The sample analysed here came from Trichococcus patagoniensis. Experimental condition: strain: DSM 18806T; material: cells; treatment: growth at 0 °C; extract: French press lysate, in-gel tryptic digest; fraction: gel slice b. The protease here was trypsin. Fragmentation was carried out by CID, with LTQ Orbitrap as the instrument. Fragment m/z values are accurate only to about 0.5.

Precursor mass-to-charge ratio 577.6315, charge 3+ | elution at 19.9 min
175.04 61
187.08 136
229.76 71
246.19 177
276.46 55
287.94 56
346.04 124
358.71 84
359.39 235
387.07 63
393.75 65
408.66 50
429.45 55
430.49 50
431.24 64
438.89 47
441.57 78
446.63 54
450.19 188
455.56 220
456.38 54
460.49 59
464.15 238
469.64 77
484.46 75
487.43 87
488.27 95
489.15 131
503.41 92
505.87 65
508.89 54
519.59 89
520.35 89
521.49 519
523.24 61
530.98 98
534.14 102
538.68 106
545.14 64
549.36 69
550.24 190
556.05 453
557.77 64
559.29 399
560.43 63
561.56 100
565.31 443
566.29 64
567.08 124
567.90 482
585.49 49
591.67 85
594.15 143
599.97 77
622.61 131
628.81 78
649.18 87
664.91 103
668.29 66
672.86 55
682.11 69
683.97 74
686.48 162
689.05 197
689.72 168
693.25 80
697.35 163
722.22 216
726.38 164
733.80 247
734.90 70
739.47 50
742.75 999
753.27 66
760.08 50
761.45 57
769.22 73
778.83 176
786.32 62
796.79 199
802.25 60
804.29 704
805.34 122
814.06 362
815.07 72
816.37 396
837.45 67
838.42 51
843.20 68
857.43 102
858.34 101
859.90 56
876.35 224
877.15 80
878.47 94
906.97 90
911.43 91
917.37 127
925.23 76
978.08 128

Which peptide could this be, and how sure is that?
VM(+15.99)VKPDQLDDSQAIR (0.99)

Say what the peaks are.
y1 175.04
b3 346.04
y3 359.39
b8^2 464.15
y4 487.43
b9^2 521.49
y9^2 523.24
b6 686.48
b13^2 722.22
y13^2 742.75
b14^2 778.83
y7 804.29
y7 M+1 805.34
y14^2 816.37
y8 917.37